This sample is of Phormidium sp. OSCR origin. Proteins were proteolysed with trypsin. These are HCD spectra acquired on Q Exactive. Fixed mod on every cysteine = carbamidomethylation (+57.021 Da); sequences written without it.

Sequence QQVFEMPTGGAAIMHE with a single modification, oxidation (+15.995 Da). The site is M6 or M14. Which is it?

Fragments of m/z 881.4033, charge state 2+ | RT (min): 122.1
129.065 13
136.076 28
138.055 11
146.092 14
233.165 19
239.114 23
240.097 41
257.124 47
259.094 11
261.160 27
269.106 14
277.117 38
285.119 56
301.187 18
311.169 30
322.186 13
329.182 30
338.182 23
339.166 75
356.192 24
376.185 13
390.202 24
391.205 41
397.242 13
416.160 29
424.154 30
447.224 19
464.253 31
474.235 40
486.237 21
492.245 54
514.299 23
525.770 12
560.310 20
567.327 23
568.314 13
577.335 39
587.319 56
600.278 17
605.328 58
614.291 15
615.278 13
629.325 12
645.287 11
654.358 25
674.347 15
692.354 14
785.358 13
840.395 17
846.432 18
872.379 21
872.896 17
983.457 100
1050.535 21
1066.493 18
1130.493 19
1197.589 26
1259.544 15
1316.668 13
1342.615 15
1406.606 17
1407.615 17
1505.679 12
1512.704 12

M6 bears the modification, and the peptide is QQVFEM(ox)PTGGAAIMHE. Checked against y3 at 416.160, y5 at 600.278 and y10 at 983.457: M6 fits, no fit for M14.

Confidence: 0.99
Peak labels:
285.119 → y2
416.160 → y3
600.278 → y5
785.358 → y8
983.457 → y10
1130.493 → y11
1259.544 → y12
1406.606 → y13
1505.679 → y14
257.124 → b2
356.192 → b3
1066.493 → y11-64
1342.615 → y13-64
239.114 → b2-18
240.097 → b2-17
338.182 → b3-18
339.166 → b3-17
486.237 → b4-17
614.291 → b5-18
615.278 → b5-17
376.185 → internal-VFE
424.154 → internal-FEM(ox)
1407.615 → y13+i